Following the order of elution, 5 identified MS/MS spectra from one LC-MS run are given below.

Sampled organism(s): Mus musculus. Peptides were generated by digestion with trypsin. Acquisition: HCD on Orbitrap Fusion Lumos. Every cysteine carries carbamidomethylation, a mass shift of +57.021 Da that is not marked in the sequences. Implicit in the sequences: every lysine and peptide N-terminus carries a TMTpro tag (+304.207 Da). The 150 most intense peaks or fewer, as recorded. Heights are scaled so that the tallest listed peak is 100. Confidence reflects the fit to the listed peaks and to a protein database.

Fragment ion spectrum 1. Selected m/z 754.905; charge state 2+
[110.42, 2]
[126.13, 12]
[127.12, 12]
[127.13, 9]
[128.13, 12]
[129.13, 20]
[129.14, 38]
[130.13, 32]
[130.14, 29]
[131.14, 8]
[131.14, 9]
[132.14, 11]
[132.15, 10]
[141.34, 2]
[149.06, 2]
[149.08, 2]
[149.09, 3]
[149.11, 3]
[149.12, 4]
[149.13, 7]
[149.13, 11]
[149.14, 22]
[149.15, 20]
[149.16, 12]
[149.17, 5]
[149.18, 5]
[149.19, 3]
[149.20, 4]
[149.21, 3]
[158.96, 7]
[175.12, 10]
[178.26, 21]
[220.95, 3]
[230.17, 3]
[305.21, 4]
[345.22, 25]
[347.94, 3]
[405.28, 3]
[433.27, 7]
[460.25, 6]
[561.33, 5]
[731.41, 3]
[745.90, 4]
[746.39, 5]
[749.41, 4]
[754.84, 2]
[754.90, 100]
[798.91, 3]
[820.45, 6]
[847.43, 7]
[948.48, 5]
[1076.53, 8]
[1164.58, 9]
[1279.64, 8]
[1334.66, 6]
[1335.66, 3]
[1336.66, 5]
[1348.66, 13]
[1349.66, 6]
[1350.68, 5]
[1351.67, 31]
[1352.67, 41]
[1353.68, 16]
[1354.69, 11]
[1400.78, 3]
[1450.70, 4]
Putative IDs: {"QQTSATQDAVR": "99%"}
PTMs: only the fixed ones | Intensity explained: 57% | Bonds covered: 8 of 10
Matched peaks: 175.12 [y1] | 345.22 [y3] | 460.25 [y4] | 847.43 [y8] | 948.48 [y9] | 1076.53 [y10] | 433.27 [b1] | 561.33 [b2] | 749.41 [b4] | 820.45 [b5] | 1164.58 [b8] | 405.28 [a1] | 745.90 [p-H2O(2+)] | 746.39 [p-NH3(2+)] | 754.90 [p(2+)] | 305.21 [whole tag] | 126.13 [reporter] | 127.12 [reporter] | 127.13 [reporter] | 128.13 [reporter] | 129.13 [reporter] | 129.14 [reporter] | 130.13 [reporter] | 130.14 [reporter] | 131.14 [reporter] | 131.14 [reporter] | 132.14 [reporter] | 132.15 [reporter]

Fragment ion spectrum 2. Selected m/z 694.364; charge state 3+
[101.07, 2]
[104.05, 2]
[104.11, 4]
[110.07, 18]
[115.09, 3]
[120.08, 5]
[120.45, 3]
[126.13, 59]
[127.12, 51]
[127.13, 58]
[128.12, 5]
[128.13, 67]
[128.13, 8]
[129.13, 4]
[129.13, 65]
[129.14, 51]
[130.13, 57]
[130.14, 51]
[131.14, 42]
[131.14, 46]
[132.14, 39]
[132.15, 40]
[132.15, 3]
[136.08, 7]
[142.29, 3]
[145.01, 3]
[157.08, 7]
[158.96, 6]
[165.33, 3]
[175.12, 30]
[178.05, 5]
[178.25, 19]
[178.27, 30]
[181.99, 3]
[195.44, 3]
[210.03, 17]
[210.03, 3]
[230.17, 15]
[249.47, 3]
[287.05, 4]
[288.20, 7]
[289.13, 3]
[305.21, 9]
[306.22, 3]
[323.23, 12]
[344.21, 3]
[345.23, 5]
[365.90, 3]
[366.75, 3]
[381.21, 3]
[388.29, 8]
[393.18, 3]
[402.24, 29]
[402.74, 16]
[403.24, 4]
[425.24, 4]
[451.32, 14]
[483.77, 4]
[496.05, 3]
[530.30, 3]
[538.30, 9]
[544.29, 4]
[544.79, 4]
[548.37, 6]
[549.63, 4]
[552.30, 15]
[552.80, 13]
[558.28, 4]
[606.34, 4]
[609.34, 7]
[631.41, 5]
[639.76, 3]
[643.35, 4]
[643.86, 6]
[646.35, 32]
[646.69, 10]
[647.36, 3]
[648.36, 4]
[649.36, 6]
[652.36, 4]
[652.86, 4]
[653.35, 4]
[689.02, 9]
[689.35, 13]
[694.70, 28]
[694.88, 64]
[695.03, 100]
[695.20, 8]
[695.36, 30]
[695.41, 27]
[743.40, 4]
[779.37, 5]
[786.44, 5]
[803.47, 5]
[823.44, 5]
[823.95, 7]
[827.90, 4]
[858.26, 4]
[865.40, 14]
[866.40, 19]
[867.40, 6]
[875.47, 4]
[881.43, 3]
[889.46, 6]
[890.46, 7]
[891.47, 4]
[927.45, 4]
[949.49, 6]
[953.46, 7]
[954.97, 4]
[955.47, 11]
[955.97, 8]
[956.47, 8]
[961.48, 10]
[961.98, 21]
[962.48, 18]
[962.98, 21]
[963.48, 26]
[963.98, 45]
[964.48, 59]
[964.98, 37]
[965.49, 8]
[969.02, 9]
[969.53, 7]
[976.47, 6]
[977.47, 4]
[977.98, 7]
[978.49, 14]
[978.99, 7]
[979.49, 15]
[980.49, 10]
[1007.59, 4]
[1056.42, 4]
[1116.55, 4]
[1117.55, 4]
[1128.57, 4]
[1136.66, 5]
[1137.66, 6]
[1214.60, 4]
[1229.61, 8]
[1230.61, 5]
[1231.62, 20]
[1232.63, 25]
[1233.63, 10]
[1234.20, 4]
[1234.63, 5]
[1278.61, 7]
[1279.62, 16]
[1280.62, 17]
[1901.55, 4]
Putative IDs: {"NRLDYHISVQNMMR": "90%"}
PTMs: only the fixed ones | Intensity explained: 43% | Bonds covered: 6 of 13
Matched peaks: 175.12 [y1] | 865.40 [y7] | 978.49 [y8] | 558.28 [y9(2+)] | 1278.61 [y10] | 803.47 [b4] | 402.24 [b4(2+)] | 483.77 [b5(2+)] | 552.30 [b6(2+)] | 652.36 [b8(2+)] | 289.13 [y2-NH3] | 786.44 [b4-NH3] | 643.35 [b8-H2O(2+)] | 101.07 [immonium Q] | 104.05 [immonium M] | 110.07 [immonium H] | 136.08 [immonium Y] | 305.21 [whole tag] | 126.13 [reporter] | 127.12 [reporter] | 127.13 [reporter] | 128.12 [reporter] | 128.13 [reporter] | 128.13 [reporter] | 129.13 [reporter] | 129.13 [reporter] | 129.14 [reporter] | 130.13 [reporter] | 130.14 [reporter] | 131.14 [reporter] | 131.14 [reporter] | 132.14 [reporter] | 132.15 [reporter] | 132.15 [reporter] | 306.22 [whole tag 13C] | 402.74 [b4(2+) 13C] | 403.24 [b4(2+) 13C2] | 552.80 [b6(2+) 13C] | 652.86 [b8(2+) 13C] | 979.49 [y8 13C] | 980.49 [y8 13C2]

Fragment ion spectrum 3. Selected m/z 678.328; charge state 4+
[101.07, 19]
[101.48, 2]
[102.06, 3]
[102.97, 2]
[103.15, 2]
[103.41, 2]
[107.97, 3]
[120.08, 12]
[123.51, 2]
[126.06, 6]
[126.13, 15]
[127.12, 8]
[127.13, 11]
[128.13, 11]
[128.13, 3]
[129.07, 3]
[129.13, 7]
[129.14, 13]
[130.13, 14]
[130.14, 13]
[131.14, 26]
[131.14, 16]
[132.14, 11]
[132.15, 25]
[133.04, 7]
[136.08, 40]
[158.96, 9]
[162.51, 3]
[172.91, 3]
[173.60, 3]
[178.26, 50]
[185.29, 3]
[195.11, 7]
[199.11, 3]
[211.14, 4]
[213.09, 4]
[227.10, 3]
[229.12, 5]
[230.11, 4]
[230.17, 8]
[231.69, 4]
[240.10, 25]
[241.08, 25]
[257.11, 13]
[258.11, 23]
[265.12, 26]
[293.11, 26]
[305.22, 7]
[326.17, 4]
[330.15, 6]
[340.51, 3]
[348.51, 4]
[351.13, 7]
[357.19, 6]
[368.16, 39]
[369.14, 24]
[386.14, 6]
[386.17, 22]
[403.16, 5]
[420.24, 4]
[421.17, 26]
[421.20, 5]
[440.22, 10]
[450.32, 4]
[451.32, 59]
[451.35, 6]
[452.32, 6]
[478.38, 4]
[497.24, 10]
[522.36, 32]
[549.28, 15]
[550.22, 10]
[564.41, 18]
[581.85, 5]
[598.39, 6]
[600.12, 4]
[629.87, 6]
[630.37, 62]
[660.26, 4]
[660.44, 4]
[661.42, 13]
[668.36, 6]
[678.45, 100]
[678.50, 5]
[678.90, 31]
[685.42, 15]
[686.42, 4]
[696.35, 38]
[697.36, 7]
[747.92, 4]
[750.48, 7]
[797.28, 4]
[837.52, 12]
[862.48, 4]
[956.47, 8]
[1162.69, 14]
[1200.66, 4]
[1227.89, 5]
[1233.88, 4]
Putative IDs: {"DEFPYCLTCFCDLYAK": "90%"}
PTMs: only the fixed ones | Intensity explained: 35% | Bonds covered: 7 of 15
Matched peaks: 451.32 [y1] | 522.36 [y2] | 685.42 [y3] | 420.24 [b1] | 549.28 [b2] | 696.35 [b3] | 956.47 [b5] | 668.36 [a3] | 102.06 [immonium E] | 120.08 [immonium F] | 133.04 [immonium C(cam)] | 136.08 [immonium Y] | 305.22 [whole tag] | 126.13 [reporter] | 127.12 [reporter] | 127.13 [reporter] | 128.13 [reporter] | 128.13 [reporter] | 129.13 [reporter] | 129.14 [reporter] | 130.13 [reporter] | 130.14 [reporter] | 131.14 [reporter] | 131.14 [reporter] | 132.14 [reporter] | 132.15 [reporter] | 452.32 [y1 13C] | 686.42 [y3 13C] | 697.36 [b3 13C]

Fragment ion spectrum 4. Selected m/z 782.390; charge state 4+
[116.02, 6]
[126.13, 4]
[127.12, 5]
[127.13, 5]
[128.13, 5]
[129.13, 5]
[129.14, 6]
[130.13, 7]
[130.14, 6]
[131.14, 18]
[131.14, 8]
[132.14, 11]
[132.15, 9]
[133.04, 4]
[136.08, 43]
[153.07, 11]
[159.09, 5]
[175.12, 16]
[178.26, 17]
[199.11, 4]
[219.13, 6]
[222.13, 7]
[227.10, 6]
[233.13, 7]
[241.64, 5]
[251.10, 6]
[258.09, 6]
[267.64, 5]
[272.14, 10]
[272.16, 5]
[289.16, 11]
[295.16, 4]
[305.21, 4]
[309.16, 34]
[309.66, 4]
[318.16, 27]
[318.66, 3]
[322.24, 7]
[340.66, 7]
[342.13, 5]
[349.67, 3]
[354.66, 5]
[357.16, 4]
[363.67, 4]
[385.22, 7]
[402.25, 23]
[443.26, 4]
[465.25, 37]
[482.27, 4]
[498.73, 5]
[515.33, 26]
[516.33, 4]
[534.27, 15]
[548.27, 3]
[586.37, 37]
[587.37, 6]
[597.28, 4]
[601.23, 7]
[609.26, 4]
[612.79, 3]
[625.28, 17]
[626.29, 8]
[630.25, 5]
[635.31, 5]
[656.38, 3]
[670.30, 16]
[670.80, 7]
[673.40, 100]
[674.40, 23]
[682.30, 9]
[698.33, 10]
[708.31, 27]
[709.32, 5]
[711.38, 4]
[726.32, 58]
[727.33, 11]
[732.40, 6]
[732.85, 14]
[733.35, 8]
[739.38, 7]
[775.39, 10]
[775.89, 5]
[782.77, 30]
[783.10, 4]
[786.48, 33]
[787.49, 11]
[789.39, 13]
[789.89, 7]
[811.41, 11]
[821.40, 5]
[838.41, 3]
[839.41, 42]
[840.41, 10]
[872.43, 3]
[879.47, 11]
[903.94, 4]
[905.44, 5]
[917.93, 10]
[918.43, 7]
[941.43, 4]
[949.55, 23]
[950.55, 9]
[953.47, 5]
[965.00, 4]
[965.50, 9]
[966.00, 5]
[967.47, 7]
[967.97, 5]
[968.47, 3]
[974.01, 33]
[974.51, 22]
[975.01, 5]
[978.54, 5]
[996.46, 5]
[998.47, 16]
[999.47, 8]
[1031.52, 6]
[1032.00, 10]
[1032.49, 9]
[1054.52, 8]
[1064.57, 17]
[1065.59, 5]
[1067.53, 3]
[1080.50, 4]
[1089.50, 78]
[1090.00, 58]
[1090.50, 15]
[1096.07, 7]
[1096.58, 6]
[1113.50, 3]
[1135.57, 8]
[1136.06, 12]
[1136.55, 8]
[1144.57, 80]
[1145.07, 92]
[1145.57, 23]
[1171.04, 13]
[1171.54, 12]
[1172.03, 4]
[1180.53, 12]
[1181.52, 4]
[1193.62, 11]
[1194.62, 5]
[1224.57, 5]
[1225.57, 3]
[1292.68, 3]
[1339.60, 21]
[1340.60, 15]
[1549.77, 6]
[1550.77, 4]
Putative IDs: {"CCTLPEDQRLPCVEDYLSAILNR": "99%"}
PTMs: only the fixed ones | Intensity explained: 75% | Bonds covered: 19 of 22
Matched peaks: 175.12 [y1] | 289.16 [y2] | 402.25 [y3] | 515.33 [y4] | 586.37 [y5] | 673.40 [y6] | 786.48 [y7] | 949.55 [y8] | 1064.57 [y9] | 1193.62 [y10] | 1292.68 [y11] | 1549.77 [y13] | 775.39 [y13(2+)] | 974.01 [y16(2+)] | 1031.52 [y17(2+)] | 1144.57 [y19(2+)] | 465.25 [b1] | 625.28 [b2] | 726.32 [b3] | 839.41 [b4] | 1180.53 [b7] | 732.85 [b9(2+)] | 789.39 [b10(2+)] | 917.93 [b12(2+)] | 967.47 [b13(2+)] | 1089.50 [b15(2+)] | 1171.04 [b16(2+)] | 272.14 [y2-NH3] | 385.22 [y3-NH3] | 656.38 [y6-NH3] | 965.00 [y16-H2O(2+)] | 965.50 [y16-NH3(2+)] | 1135.57 [y19-H2O(2+)] | 708.31 [b3-H2O] | 821.40 [b4-H2O] | 1080.50 [b15-H2O(2+)] | 597.28 [a2] | 698.33 [a3] | 811.41 [a4] | 199.11 [PE-CO internal] | 227.10 [PE internal] | 258.09 [PC internal] | 272.16 [LSA internal] | 342.13 [PED internal] | 357.16 [PCV internal] | 601.23 [PCVED internal] | 626.29 [PEDQR internal] | 739.38 [PEDQRL internal] | 133.04 [immonium C(cam)] | 136.08 [immonium Y] | 305.21 [whole tag] | 126.13 [reporter] | 127.12 [reporter] | 127.13 [reporter] | 128.13 [reporter] | 129.13 [reporter] | 129.14 [reporter] | 130.13 [reporter] | 130.14 [reporter] | 131.14 [reporter] | 131.14 [reporter] | 132.14 [reporter] | 132.15 [reporter] | 516.33 [y4 13C] | 587.37 [y5 13C] | 674.40 [y6 13C] | 709.32 [b3-H2O 13C] | 727.33 [b3 13C] | 733.35 [b9(2+) 13C] | 775.89 [y13(2+) 13C] | 787.49 [y7 13C] | 789.89 [b10(2+) 13C] | 840.41 [b4 13C] | 918.43 [b12(2+) 13C] | 950.55 [y8 13C] | 966.00 [y16-NH3(2+) 13C] | 967.97 [b13(2+) 13C] | 968.47 [b13(2+) 13C2] | 974.51 [y16(2+) 13C] | 975.01 [y16(2+) 13C2] | 1090.00 [b15(2+) 13C] | 1090.50 [b15(2+) 13C2] | 1136.06 [y19-H2O(2+) 13C] | 1145.07 [y19(2+) 13C] | 1145.57 [y19(2+) 13C2] | 1171.54 [b16(2+) 13C] | 1172.03 [b16(2+) 13C2] | 1181.52 [b7 13C] | 1194.62 [y10 13C] | 1550.77 [y13 13C]

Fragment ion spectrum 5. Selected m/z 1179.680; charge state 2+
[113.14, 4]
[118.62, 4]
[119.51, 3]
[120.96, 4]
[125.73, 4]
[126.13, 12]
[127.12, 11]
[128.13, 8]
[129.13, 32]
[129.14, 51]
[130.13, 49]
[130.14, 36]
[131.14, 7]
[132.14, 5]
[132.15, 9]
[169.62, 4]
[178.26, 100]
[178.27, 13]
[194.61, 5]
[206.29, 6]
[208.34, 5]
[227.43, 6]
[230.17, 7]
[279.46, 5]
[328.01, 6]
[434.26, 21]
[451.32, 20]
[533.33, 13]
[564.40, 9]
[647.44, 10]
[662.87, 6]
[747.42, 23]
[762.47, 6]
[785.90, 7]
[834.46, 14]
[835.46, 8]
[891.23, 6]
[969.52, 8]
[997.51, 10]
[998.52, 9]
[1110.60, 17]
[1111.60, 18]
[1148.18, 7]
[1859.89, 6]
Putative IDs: {"EVVDSYLPVILDM(+15.99)IK": "99%"}
PTMs: oxidation on M13 | Intensity explained: 66% | Bonds covered: 8 of 14
Matched peaks: 451.32 [y1] | 564.40 [y2] | 434.26 [b1] | 533.33 [b2] | 747.42 [b4] | 834.46 [b5] | 997.51 [b6] | 1110.60 [b7] | 647.44 [y3-CH4SO] | 762.47 [y4-CH4SO] | 969.52 [a6] | 126.13 [reporter] | 127.12 [reporter] | 128.13 [reporter] | 129.13 [reporter] | 129.14 [reporter] | 130.13 [reporter] | 130.14 [reporter] | 131.14 [reporter] | 132.14 [reporter] | 132.15 [reporter] | 835.46 [b5 13C] | 998.52 [b6 13C] | 1111.60 [b7 13C]